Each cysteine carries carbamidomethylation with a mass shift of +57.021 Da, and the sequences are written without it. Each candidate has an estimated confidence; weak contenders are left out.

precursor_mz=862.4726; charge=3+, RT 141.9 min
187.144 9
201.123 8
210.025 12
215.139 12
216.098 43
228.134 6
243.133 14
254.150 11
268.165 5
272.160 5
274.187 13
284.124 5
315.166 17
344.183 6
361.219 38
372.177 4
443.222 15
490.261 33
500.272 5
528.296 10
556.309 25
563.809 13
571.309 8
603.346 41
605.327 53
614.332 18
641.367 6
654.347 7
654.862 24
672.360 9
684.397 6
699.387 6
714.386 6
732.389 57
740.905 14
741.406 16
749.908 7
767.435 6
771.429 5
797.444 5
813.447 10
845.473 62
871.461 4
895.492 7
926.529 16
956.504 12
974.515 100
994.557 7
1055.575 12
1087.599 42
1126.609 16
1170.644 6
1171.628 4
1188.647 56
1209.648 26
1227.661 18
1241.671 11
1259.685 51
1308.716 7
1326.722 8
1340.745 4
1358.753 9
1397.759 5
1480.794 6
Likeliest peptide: SQVQIKELEATVATLELELESVR
Estimated probability: 99%
Mods: none; Molecular formula: C112H193N29O40; Monoisotopic mass: 2584.3960 Da; Precursor mass error: +0.0 ppm; Intensity explained: 92%; Bond coverage: 20 of 22; Order taken from the database: S1-Q2, V22-R23
Assignments:
  187.144 int. TL-CO
  201.123 int. TV
  215.139 int. TL
  216.098 b(2)
  228.134 int. QV
  243.133 int. EL
  254.150 int. ATV-H2O
  272.160 int. ATV
  274.187 y(2)
  315.166 b(3)
  344.183 int. TLE
  361.219 y(3)
  372.177 int. ELE
  443.222 b(4)
  490.261 y(4)
  500.272 int. KELE
  528.296 b(9)++
  556.309 b(5)
  563.809 b(10)++
  603.346 y(5)
  605.327 b(11)-H2O++
  614.332 b(11)++
  654.862 b(12)-H2O++
  684.397 b(6)
  699.387 b(13)++
  732.389 y(6)
  740.905 b(14)-H2O++
  741.406 b(14)-H2O++ isotope
  749.908 b(14)++
  797.444 b(15)-H2O++
  813.447 b(7)
  845.473 y(7)
  926.529 b(8)
  956.504 y(8)-H2O
  974.515 y(8)
  1055.575 b(9)
  1087.599 y(9)
  1126.609 b(10)
  1170.644 y(10)-H2O
  1171.628 y(10)-NH3
  1188.647 y(10)
  1209.648 b(11)-H2O
  1227.661 b(11)
  1241.671 y(11)-H2O
  1259.685 y(11)
  1308.716 b(12)-H2O
  1326.722 b(12)
  1340.745 y(12)-H2O
  1358.753 y(12)
  1397.759 b(13)
  1480.794 b(14)-H2O

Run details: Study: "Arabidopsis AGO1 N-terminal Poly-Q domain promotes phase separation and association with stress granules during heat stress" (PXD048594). Sampled organism(s): Arabidopsis thaliana. The sample: material: seedlings, GFP immunoprecipitate. Enzyme: trypsin. The peptides were measured on Q Exactive Plus.